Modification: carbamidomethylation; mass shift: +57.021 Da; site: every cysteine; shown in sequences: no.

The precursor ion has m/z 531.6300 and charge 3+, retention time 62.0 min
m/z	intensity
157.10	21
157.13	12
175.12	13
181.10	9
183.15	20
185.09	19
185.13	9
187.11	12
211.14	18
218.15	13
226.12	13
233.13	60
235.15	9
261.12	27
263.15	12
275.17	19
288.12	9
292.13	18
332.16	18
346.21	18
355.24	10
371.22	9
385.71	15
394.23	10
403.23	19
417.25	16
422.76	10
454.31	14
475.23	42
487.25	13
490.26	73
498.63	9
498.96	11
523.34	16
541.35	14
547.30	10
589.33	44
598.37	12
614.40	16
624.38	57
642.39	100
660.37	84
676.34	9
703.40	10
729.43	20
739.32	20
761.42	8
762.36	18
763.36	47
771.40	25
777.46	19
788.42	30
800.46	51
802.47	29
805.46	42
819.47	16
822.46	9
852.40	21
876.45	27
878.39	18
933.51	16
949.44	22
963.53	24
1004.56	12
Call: RVVVSTYQAVSGAGAK
P(correct): 99%
Next best: nothing close
PTMs: none
Elemental formula: C69H117N21O22
Calculated mass: 1591.8682 Da
Error: -0.0 ppm
Share of listed intensity explained: 48%
Bonds covered: 12 of 15
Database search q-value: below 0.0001
Protein match: Aspartate-semialdehyde dehydrogenase (asd, O67716)
Residues the ladder does not order: R1-V3, A15-K16
Peak labels:
218.15 → y2
275.17 → y3
346.21 → y4
403.23 → y5
490.26 → y6
589.33 → y7
660.37 → y8
788.42 → y9
355.24 → b3
454.31 → b4
541.35 → b5
642.39 → b6
805.46 → b7
933.51 → b8
1004.56 → b9
771.40 → y9-NH3
385.71 → y9-H2O 2+
523.34 → b5-H2O
624.38 → b6-H2O
394.23 → b7-H2O 2+
614.40 → a6
777.46 → a7
187.11 → int. VS
292.13 → int. YQ

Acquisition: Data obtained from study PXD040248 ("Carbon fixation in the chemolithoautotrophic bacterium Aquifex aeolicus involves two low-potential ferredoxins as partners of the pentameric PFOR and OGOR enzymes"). The material is from Aquifex aeolicus. Conditions of this sample: strain: VF5; material: cells; medium: SME mineral medium with thiosulfate under H2/CO2; time: late exponential phase; extract: total protein extract (5% SDS), S-Trap digestion. The peptides result from digestion with trypsin. Tandem mass spectra were obtained on Q Exactive by means of HCD fragmentation.